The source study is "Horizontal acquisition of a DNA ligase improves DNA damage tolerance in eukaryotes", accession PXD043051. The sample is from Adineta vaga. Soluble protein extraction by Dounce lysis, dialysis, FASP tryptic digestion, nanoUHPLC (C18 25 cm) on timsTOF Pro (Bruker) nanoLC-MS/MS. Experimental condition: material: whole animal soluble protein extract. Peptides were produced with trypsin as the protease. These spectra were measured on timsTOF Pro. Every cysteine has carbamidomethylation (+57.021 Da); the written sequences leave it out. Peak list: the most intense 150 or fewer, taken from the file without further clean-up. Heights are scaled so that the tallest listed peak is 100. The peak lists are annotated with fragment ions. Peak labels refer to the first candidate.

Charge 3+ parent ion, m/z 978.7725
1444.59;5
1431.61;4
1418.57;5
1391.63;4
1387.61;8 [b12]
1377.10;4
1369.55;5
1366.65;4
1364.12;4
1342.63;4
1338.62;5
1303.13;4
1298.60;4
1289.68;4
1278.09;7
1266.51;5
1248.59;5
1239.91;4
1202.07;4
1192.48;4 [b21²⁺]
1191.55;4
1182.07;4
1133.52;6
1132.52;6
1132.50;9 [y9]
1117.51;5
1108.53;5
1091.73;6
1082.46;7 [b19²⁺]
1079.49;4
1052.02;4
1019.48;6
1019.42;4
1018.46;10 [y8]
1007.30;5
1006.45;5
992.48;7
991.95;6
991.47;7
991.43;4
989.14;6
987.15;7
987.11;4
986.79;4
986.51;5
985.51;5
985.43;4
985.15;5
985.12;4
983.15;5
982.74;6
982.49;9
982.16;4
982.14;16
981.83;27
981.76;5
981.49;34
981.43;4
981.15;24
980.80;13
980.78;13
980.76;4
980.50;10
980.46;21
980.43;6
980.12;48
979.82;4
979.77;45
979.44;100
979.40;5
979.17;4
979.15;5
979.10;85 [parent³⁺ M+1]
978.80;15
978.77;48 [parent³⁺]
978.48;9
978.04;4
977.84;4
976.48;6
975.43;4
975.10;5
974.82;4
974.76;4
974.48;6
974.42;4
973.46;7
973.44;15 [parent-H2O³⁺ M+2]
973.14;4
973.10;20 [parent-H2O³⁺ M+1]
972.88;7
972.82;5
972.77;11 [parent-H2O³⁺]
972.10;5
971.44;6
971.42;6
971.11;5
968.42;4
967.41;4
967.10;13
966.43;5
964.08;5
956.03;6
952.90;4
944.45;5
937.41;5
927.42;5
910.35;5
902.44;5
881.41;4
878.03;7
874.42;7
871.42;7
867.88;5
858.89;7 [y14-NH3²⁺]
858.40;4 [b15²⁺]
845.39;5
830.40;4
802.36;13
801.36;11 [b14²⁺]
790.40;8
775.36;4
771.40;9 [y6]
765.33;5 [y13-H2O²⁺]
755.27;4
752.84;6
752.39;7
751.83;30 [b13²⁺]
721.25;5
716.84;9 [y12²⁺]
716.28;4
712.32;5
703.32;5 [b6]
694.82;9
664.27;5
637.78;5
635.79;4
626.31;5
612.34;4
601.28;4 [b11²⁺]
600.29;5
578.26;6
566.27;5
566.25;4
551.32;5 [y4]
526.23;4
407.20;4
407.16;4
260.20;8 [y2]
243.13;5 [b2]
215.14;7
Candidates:
* IESGCRPLGCAWDVNSNSCGYYQLK - 0.99
Share of listed intensity explained: 25%
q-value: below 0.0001
From protein: lysozyme (EDS130_LOCUS31598, A0A815ETG1)
Protein positions: 32-56
Order not shown by the fragments: I1-E2, S3-R6, P7-A11, S18-C19, G20-Y21, Y22-Q23, L24-K25